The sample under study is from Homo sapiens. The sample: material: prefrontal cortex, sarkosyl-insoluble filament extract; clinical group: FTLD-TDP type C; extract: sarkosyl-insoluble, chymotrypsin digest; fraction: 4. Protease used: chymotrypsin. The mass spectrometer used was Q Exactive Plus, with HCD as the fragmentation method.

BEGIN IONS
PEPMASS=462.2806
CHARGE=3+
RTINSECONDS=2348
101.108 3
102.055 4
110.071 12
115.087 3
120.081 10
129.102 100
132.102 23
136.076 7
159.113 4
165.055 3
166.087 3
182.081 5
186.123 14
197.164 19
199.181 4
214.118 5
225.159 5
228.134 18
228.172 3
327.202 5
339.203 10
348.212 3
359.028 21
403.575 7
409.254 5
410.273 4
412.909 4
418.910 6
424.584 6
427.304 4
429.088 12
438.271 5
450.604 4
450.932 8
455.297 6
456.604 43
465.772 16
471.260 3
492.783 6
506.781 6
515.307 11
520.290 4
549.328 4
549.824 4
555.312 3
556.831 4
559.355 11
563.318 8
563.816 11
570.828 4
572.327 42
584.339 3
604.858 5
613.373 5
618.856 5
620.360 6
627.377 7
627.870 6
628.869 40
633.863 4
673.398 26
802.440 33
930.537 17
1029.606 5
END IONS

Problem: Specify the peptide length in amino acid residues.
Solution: Number of residues: 12.

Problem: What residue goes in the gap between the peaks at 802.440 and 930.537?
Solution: A residue mass of 128.095, that of lysine (K), matches the observed gap of 128.097.

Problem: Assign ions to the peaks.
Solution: 132.102 = y1+, 559.355 = y5+, 673.398 = y6+, 802.440 = y7+, 930.537 = y8+, 465.772 = y8++, 1029.606 = y9+, 515.307 = y9++, 572.327 = y10++, 628.869 = y11++, 455.297 = b4+, 570.828 = b10++, 563.318 = y10-H2O++, 563.816 = y10-NH3++, 620.360 = y11-NH3++, 225.159 = b2-NH3+, 339.203 = b3-NH3+, 438.271 = b4-NH3+, 618.856 = b11-NH3++, 101.108 = a1+, 427.304 = a4+, 456.604 = parent-NH3+++, 186.123 = int. NV-CO, 214.118 = int. NV, 228.134 = int. IN, 228.172 = int. VK, 327.202 = int. INV, 102.055 = E immonium

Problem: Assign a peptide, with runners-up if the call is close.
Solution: KINVKENSRALL
ID confidence: very high
Next best: nothing close

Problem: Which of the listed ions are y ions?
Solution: y1, y5, y6, y7, y8, y9, y10 and y11.

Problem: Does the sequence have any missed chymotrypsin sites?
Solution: Missed cleavage count: 1; located after L11.

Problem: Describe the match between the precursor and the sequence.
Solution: The mass error is +0.1 ppm, as the calculated m/z is 462.2805.